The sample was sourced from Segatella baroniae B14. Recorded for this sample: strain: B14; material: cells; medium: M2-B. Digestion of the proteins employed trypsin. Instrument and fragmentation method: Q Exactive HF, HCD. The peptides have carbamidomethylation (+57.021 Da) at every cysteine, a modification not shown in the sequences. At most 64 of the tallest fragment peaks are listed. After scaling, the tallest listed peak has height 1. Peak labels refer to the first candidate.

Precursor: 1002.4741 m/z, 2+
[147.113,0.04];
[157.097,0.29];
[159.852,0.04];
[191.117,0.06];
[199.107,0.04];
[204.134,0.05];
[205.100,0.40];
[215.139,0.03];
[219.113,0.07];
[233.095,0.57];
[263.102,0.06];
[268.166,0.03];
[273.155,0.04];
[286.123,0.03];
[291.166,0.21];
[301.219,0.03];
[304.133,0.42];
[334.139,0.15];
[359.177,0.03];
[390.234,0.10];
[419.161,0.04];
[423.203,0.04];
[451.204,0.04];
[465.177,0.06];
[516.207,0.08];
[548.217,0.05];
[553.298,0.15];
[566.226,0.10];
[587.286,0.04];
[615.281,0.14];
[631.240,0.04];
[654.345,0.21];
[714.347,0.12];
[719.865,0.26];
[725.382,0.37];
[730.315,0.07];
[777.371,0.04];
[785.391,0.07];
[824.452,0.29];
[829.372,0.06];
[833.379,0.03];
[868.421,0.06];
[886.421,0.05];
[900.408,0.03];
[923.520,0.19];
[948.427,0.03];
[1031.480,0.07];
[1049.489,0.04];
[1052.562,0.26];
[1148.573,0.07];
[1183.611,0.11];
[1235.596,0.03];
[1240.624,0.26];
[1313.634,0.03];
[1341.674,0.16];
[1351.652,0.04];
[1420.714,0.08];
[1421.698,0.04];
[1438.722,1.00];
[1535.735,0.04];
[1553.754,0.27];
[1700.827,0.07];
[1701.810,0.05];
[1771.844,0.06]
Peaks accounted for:
y1: 147.11
int. AF-28: 191.12
int. PT: 199.11
y2: 204.13
a2: 205.10
int. AF: 219.11
b2: 233.10
int. FD: 263.10
y3-18: 273.16
b3-18: 286.12
y3: 291.17
b3: 304.13
int. AFD: 334.14
y4: 390.23
int. TGME: 419.16
a4: 423.20
b4: 451.20
int. MAFD: 465.18
b5-18: 548.22
y5: 553.30
b5: 566.23
int. PTGMEV: 615.28
y6: 654.35
y14^2: 719.87
y7: 725.38
y15^2: 777.37
y8: 824.45
y9: 923.52
y10: 1052.56
y11: 1183.61
y12: 1240.62
y13: 1341.67
y14-18: 1420.71
y14-17: 1421.70
y14: 1438.72
y15-18: 1535.74
y15: 1553.75
y16: 1700.83
y17: 1771.84
Sequences that fit:
- TMAFDPTGMEVVATYVSGK - very high
Molecular formula: C88H138N20O29S2
Calculated mass: 2002.9380 Da
Matched intensity: 82%
Species: Segatella baroniae
Precursor neutral mass: 2002.934 Da
Order not fixed by the main ion series: T1-M2